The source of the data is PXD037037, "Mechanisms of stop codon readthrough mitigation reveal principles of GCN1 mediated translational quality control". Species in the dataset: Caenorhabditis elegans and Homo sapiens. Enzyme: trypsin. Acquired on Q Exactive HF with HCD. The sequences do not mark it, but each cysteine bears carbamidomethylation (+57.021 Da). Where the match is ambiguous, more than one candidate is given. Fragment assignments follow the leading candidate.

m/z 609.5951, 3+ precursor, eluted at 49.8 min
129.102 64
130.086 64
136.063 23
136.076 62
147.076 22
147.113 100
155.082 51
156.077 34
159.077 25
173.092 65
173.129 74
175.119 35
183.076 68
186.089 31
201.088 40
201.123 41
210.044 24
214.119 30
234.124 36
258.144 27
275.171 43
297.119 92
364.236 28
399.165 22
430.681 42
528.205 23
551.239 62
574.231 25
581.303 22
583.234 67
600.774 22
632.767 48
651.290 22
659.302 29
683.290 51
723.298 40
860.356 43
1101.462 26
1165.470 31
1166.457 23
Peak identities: {"147.113": "y1 +K", "275.171": "y2 +Q", "723.298": "y6", "860.356": "y7 +H", "430.681": "y7^2", "1165.470": "y10 +SSM", "583.234": "y10^2", "632.767": "y11^2 +V", "683.290": "y12^2 +T", "201.088": "b2 +EA", "129.102": "y1-H2O", "130.086": "y1-NH3", "258.144": "y2-NH3", "659.302": "y6-CH4SO", "1101.462": "y10-CH4SO", "551.239": "y10-CH4SO^2", "574.231": "y10-H2O^2", "651.290": "y12-CH4SO^2", "183.076": "b2-H2O", "297.119": "b3-H2O", "173.092": "a2", "173.129": "internal-TV-CO", "186.089": "internal-AN", "201.123": "internal-TV"}
Interpretation: EANFTVSSMHGDM(ox)EQK (99%)
Modifications: oxidation on M13
Explained intensity: 71%
Bonds covered: 8 of 15
Order not shown by the fragments: E1-A2, N3-F4, S7-M9, G11-E14